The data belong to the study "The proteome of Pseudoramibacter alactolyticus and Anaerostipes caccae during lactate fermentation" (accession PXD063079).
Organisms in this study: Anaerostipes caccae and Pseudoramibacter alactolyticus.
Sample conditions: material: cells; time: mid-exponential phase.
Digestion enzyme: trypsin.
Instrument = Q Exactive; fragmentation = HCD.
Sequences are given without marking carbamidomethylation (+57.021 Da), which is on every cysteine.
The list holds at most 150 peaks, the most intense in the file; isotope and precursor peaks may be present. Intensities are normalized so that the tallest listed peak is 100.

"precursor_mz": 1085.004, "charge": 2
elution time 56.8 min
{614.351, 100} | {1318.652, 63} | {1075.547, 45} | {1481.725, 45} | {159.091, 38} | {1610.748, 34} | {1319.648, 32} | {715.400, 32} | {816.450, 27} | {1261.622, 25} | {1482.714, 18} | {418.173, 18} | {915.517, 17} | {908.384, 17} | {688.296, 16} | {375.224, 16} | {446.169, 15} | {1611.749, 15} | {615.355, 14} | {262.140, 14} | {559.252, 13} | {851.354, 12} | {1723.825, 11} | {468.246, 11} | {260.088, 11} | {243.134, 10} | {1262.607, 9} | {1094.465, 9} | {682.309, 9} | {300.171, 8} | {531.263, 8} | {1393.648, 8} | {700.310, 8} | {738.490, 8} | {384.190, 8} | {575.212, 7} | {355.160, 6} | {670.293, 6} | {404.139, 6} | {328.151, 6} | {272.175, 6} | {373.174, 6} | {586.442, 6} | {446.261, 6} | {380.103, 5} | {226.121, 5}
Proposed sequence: SGDWLEYGWCVTTPAALDK
Conf.: firm
Modified residues: only the fixed ones
Cleavages seen: 14 of 18
Protein: Butyryl-CoA:acetate CoA-transferase (ANACAC_01149, B0MC58)
Neutral mass: 2167.993 Da
Ion assignments:
y6 614.351
y12 1318.652
y10 1075.547
y13 1481.725
immonium W 159.091
y14 1610.748
y12 isotope 1319.648
y7 715.400
y8 816.450
y11 1261.622
a4 418.173
y9 915.517
b8 908.384
b6 688.296
y3 375.224
b4 446.169
y14 isotope 1611.749
y6 isotope 615.355
y2 262.140
b5 559.252
b7 851.354
y15 1723.825
internal PAALD 468.246
b3 260.088
internal LE 243.134
b9 1094.465
internal WL 300.171
b6-H2O 670.293
internal GWC 404.139
internal WL-CO 272.175
y4 446.261